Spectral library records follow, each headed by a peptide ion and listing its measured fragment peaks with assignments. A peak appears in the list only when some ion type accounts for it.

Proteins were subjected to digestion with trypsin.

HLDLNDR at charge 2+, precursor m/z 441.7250
158.09	17	y1-NH3
175.12	94	y1
223.16	93	a2
251.15	53	b2
387.16	17	y3-NH3
517.27	56	y4
615.27	14	y5-NH3
632.30	100	y5
745.39	71	y6
Certainty: 0.95

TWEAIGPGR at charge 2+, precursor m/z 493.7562
155.08	5	int. GP
159.09	14	W immonium
175.12	30	y1
242.15	6	int. AIG
260.14	83	a2
288.13	46	b2
312.17	13	y3-NH3
316.13	4	int. WE
329.19	9	y3
369.19	20	y4-NH3
386.21	47	y4
417.18	12	b3
499.30	26	y5
570.34	56	y6
681.37	13	y7-H2O
699.38	100	y7
Certainty: 0.99

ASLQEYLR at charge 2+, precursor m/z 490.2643
131.08	24	a2
136.08	59	Y immonium
159.08	20	b2
173.13	39	int. SL-CO
175.12	69	y1
183.11	10	int. SL-H2O
201.12	13	int. SL
242.15	17	int. LQ
254.15	16	b3-H2O
271.18	12	y2-NH3
288.20	18	y2
345.68	17	y5-H2O 2+
451.26	42	y3
562.30	9	y4-H2O
580.31	79	y4
690.36	10	y5-H2O
691.34	50	y5-NH3
708.37	100	y5
821.45	35	y6
908.48	9	y7
909.49	10	y7 iso1
Certainty: 0.99

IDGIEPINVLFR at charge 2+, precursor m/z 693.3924
120.08	26	F immonium
175.12	22	y1
201.12	16	a2
229.12	20	b2
258.15	8	a3
286.14	58	b3
648.38	11	y5
858.52	100	y7
987.56	41	y8
1157.66	15	y10
Certainty: 0.99

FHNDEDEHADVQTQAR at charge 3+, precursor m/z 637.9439
175.12	36	y1
257.14	37	a2
285.13	100	b2
475.26	16	y4
513.26	20	y9 2+
588.92	17	y15 3+
603.32	34	y5
702.39	27	y6
814.35	15	y14 2+
817.42	55	y7
888.46	74	y8
1025.51	15	y9
Certainty: 0.99